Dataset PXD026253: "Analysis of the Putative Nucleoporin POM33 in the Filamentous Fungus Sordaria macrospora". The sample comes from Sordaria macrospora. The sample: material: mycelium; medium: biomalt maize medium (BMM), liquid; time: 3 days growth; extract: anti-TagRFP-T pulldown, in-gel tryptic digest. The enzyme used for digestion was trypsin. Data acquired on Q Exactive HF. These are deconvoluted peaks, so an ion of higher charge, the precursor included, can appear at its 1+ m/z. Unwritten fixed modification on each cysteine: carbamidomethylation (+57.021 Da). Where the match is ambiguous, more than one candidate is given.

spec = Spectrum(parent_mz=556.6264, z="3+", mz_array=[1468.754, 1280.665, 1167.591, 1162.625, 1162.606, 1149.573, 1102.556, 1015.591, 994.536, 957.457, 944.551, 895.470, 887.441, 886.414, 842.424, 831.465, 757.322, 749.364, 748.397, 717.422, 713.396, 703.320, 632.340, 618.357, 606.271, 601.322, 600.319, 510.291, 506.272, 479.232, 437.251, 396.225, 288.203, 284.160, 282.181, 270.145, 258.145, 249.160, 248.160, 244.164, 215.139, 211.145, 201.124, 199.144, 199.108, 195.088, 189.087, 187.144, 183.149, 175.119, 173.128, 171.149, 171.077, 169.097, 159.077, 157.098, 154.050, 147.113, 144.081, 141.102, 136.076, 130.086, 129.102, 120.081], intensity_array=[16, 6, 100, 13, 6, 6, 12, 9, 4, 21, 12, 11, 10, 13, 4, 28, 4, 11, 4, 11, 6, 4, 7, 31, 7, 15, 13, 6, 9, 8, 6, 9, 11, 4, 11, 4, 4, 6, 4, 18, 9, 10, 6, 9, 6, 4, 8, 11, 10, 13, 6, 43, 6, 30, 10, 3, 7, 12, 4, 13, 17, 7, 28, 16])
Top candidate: TGVM[Oxidation]TPAVFTHYVTK
Confidence: 0.90
Modified residues: oxidation on M4
Chemical formula: C76H118N18O22S
Monoisotopic mass: 1666.8389 Da
Intensity explained: 18%
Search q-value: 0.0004
Taxon: Sordaria macrospora
Precursor neutral mass: 1666.857 Da
Residues whose order the peaks leave open: T1-G2, P6-A7, T10-H11, Y12-V13
Annotated peaks: y1 147.113, y2 248.160, y4 510.291, y6 748.397, y7 895.470, y8 994.536, y10 1162.625, y11++ 632.340, b2 159.077, b3 258.145, y1-H2O 129.102, y1-NH3 130.086, Imm-F 120.081, Imm-Y 136.076